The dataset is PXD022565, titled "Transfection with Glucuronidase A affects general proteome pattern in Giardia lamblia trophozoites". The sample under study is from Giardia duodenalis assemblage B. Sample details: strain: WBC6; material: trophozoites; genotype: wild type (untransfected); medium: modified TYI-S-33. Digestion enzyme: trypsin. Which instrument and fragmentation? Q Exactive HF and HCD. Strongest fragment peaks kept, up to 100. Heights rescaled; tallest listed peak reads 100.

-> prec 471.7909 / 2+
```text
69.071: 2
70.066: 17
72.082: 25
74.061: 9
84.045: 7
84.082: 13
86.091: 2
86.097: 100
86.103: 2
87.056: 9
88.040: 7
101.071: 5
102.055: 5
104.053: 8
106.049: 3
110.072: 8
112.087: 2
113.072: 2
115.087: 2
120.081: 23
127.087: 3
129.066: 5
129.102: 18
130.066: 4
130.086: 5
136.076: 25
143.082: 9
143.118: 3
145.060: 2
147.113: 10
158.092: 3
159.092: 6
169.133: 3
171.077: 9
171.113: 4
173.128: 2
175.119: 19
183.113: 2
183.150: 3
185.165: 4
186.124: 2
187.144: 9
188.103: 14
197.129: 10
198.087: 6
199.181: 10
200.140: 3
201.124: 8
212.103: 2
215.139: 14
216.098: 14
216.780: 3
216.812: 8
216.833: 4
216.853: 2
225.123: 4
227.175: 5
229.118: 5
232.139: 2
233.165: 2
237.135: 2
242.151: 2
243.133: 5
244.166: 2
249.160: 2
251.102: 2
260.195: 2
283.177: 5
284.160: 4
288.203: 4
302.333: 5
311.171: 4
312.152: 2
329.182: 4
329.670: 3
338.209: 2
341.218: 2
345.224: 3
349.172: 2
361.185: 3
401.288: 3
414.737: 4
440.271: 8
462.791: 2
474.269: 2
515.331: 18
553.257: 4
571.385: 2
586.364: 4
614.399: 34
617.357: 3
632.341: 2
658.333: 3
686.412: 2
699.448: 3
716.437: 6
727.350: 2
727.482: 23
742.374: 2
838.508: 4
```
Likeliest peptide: NTLVNLLR
Reliability: confident
Chemical formula: C41H75N13O12
Calculated monoisotopic mass: 941.5658 Da
Intensity explained: 49%
Bond coverage: 6 of 7
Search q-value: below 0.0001
Observed mass: 941.567 Da
Stretches of unproven order: N1-T2
Fragment ions:
m/z 72.082: Imm-V
m/z 74.061: Imm-T
m/z 86.097: Imm-L/I
m/z 87.056: a1
m/z 112.087: Imm-R-NH3
m/z 158.092: y1-NH3
m/z 175.119: y1
m/z 187.144: TL-CO internal
m/z 188.103: a2
m/z 197.129: TL-H2O internal
m/z 198.087: b2-H2O
m/z 199.181: LL-CO internal
m/z 215.139: TL internal
m/z 216.098: b2
m/z 227.175: LL internal
m/z 288.203: y2
m/z 311.171: b3-H2O
m/z 312.152: b3-NH3
m/z 329.182: b3
m/z 341.218: NLL internal
m/z 401.288: y3
m/z 515.331: y4
m/z 614.399: y5
m/z 727.482: y6